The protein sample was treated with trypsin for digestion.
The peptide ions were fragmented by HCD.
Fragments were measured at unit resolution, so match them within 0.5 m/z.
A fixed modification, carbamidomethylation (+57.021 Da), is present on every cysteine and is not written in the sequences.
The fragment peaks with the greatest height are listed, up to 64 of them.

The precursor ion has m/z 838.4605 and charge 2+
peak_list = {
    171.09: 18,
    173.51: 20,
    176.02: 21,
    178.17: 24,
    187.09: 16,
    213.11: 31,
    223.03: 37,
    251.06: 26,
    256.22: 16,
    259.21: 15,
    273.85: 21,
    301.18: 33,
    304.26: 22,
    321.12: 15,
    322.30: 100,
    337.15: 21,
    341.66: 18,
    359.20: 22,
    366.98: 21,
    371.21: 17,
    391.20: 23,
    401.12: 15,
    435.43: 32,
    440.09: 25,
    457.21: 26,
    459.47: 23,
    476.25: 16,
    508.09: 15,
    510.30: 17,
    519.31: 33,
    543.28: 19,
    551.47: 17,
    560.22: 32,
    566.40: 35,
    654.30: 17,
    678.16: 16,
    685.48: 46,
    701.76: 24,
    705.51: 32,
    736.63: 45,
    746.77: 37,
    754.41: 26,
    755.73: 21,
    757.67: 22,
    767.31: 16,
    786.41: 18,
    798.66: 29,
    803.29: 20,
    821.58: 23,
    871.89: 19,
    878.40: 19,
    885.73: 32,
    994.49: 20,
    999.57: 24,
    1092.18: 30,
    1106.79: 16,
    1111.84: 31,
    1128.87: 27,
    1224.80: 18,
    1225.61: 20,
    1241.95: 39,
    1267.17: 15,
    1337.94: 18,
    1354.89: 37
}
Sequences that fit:
#1 AIHIIENSLPENAVR	very high, 99%
Chemical formula: C73H122N22O23 | Theoretical neutral mass: 1674.9053 Da | Error: +0.7 ppm | Bond coverage: 10 of 14 | Species: Deinococcus radiodurans | Stretches of unproven order: P10-E11, N12-R15
Annotation:
256.22 y2-H2O
304.26 b3-H2O
322.30 b3
435.43 b4
440.09 b8++
459.47 y4
678.16 y12++
685.48 y6
746.77 y13++
798.66 y7
803.29 y14++
885.73 y8
999.57 y9
1128.87 y10
1224.80 y11-NH3
1241.95 y11
1337.94 y12-NH3
1354.89 y12